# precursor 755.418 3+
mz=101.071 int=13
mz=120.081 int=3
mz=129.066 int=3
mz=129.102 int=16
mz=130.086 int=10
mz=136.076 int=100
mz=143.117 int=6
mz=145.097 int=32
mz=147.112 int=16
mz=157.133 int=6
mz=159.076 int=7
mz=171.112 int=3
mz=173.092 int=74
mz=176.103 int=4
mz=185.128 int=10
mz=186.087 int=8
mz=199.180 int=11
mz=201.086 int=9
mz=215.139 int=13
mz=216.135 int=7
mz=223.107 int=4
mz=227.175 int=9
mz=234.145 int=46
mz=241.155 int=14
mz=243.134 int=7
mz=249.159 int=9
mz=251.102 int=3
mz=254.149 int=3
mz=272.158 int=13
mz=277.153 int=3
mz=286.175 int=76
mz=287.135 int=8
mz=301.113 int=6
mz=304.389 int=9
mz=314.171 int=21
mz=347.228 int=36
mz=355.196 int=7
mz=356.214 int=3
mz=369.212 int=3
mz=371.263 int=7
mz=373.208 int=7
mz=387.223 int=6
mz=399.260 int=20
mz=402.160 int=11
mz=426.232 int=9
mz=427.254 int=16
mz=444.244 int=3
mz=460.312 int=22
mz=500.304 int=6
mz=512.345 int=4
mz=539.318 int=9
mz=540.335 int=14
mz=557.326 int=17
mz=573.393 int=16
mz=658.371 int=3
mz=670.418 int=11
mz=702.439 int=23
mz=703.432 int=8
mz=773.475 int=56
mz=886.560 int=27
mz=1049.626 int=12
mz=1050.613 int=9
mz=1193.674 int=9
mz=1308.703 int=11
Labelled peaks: y1 at 147.112 | y2 at 234.145 | y3 at 347.228 | y4 at 460.312 | y5 at 573.393 | y6 at 702.439 | y7 at 773.475 | y8 at 886.560 | y9 at 1049.626 | y11 at 1193.674 | y12 at 1308.703 | b2 at 173.092 | b3 at 286.175 | b4 at 399.260 | b5 at 500.304 | b6 at 557.326 | b7 at 670.418 | y1-H2O at 129.102 | y1-NH3 at 130.086 | y2-H2O at 216.135 | b6-H2O at 539.318 | a2 at 145.097 | a4 at 371.263 | GI-CO internal at 143.117 | AL-CO internal at 157.133 | TG internal at 159.076 | GI internal at 171.112 | AL internal at 185.128 | GQ internal at 186.087 | LI-CO internal at 199.180 | AE internal at 201.086 | IT internal at 215.139 | SY-CO internal at 223.107 | LI internal at 227.175 | EL internal at 243.134 | YL-CO internal at 249.159 | SY internal at 251.102 | ITG-H2O internal at 254.149 | ITG internal at 272.158 | YL internal at 277.153 | TGQ internal at 287.135 | GQD internal at 301.113 | LAE internal at 314.171 | TGIT internal at 373.208 | TGQD internal at 402.160 | LAEL internal at 427.254 | immonium Q at 101.071 | immonium Y at 136.076
Sequence: TALITGITGQDGSYLAELLLSK
How sure: confident
Modified residues: none
Formula: C101H170N24O34
Monoisotopic mass: 2263.2311 Da
Intensity explained: 89%
Bond coverage: 17 of 21
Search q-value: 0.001
Observed mass: 2263.232 Da
Order not fixed by the main ion series: T1-A2, T8-Q10, G12-S13

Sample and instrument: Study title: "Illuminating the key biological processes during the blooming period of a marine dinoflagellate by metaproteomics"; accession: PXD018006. The sample originates from Prorocentrum donghaiense. Experimental condition: material: cells (field phytoplankton); setting: coastal sea, dinoflagellate bloom area; extract: tryptic peptides, high-pH reversed-phase fraction. Protein cleavage by trypsin. For these measurements the instrument was Q Exactive HF and fragmentation was done by HCD.